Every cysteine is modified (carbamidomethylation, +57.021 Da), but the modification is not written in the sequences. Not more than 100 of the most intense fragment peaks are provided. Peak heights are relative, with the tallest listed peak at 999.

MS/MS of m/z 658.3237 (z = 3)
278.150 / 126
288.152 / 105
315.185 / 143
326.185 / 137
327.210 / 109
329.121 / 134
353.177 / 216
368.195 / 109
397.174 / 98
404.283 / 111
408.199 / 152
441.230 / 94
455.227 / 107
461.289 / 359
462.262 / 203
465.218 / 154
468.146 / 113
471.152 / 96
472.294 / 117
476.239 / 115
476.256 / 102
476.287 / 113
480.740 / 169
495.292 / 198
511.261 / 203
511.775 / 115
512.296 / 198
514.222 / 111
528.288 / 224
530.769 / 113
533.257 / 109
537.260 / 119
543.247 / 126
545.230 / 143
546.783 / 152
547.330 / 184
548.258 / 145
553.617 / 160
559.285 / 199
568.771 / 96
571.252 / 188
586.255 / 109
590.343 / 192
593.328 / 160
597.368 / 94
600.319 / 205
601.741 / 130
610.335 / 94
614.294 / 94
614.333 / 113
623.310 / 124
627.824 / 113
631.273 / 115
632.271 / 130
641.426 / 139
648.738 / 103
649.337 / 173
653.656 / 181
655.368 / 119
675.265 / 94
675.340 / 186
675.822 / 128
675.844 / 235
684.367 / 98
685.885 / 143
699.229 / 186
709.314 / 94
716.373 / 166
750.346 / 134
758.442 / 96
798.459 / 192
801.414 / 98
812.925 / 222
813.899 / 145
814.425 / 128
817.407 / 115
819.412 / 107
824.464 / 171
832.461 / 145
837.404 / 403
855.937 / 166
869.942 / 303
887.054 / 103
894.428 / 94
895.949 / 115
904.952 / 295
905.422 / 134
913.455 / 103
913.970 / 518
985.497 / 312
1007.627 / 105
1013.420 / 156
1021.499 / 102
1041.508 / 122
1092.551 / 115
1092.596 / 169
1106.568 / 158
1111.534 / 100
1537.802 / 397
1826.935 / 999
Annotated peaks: {"y4": 461.289, "y5": 590.343, "y6": 750.346, "y7": 837.404, "y9": 1021.499, "y9^2": 511.261, "y10": 1092.551, "y10^2": 546.783, "y14": 1537.802, "y15^2": 812.925, "y16^2": 869.942, "y17^2": 913.455, "y12-H2O^2": 675.340, "y12-NH3^2": 675.822, "y17-NH3^2": 904.952, "b17-NH3^2": 905.422, "y12-H2O^2 isotope": 675.844}
Proposed peptide: FSNSGLQFAALSCEASRK
Chance of being right: 99%
Chemical formula: C84H133N25O28S; Calculated monoisotopic mass: 1971.9473 Da; Mass error: +1.0 ppm; Measured neutral mass: 1971.949 Da; Order not shown by the fragments: G5-F8, A10-L11, A15-K18

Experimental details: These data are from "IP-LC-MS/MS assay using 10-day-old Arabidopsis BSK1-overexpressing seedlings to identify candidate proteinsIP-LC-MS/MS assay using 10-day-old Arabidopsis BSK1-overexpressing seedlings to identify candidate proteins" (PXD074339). Source species: Arabidopsis thaliana. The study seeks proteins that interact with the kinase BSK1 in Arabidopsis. The sample: material: seedlings; time: 10 days; extract: anti-GFP immunoprecipitation. Proteins were cut into peptides with trypsin. Fragmentation was carried out by CID, with timsTOF Pro as the instrument.